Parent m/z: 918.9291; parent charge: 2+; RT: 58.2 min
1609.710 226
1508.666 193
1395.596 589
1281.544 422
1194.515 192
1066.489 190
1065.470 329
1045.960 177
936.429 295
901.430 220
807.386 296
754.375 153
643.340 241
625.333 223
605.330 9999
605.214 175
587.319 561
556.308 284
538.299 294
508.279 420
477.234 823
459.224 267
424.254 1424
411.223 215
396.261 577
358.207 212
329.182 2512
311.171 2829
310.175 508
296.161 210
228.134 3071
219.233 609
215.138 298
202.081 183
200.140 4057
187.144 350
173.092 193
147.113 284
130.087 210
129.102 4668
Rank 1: [Carbamidomethyl]-VATLNSEEESDPPTYK
Est. probability: 65%
Identified fragments: {"129.102": "a1", "130.087": "y1-NH3", "147.113": "y1", "173.092": "internal-AT", "187.144": "internal-TL-CO", "200.140": "a2", "202.081": "internal-NS", "215.138": "internal-TL", "228.134": "b2", "296.161": "internal-PPT", "310.175": "y2", "311.171": "b3-H2O", "329.182": "b3", "411.223": "y3", "424.254": "b4-H2O", "459.224": "internal-PPTY", "508.279": "y4", "538.299": "b5-H2O", "556.308": "b5", "587.319": "y5-H2O", "605.330": "y5", "625.333": "b6-H2O", "643.340": "b6", "754.375": "b7-H2O", "807.386": "y7", "901.430": "b8", "936.429": "y8", "1065.470": "y9", "1194.515": "y10", "1281.544": "y11", "1395.596": "y12", "1508.666": "y13", "1609.710": "y14"}

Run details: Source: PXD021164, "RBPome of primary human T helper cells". Biological source: Homo sapiens. The study maps RNA-binding proteins (the RBPome) of primary T helper cells by UV crosslinking followed by oligo-dT RNA interactome capture and orthogonal organic phase separation. This human RNA interactome capture subset compares UV-crosslinked with non-crosslinked CD4+ T cell blasts cultured under TH0 conditions from separate donors, plus one induced regulatory T cell sample. Recorded for this sample: material: CD4+ T helper cells (TH0 culture); treatment: UV crosslinking; extract: oligo-dT RNA interactome capture eluate, RNase treated. Proteins were digested with trypsin. Spectra from Q Exactive HF, fragmentation method HCD.